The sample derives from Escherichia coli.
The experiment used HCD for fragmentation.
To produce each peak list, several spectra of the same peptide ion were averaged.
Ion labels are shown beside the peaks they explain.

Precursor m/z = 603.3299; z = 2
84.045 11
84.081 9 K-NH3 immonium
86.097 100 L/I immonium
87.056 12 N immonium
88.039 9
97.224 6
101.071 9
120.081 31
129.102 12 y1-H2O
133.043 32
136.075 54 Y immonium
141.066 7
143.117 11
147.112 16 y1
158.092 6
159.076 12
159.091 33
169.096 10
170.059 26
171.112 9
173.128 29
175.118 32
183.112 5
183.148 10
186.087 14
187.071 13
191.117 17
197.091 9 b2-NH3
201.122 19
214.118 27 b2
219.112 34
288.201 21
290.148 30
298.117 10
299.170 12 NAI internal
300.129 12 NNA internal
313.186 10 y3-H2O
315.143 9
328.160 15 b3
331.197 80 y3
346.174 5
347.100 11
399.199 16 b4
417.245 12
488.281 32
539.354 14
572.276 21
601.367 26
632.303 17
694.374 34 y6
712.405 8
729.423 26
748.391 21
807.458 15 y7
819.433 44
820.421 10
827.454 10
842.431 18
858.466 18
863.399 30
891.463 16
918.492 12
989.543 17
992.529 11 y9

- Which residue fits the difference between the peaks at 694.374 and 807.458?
  Gap: 113.084 | Match: leucine or isoleucine (L/I) | Residue mass: 113.084

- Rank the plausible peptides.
  * VNNAIYSIPSK	99%

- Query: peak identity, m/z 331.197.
  The ion y3 accounts for m/z 331.197: the last 3 residues (PSK), charge 1+.

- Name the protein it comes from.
  Putative O-antigen polymerase (wbbH, P37748), residues 85 to 95.

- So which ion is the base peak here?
  The peak at m/z 86.097 belongs to L/I immonium, i.e. the immonium ion of leucine or isoleucine.

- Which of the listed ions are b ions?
  b2, b3 and b4.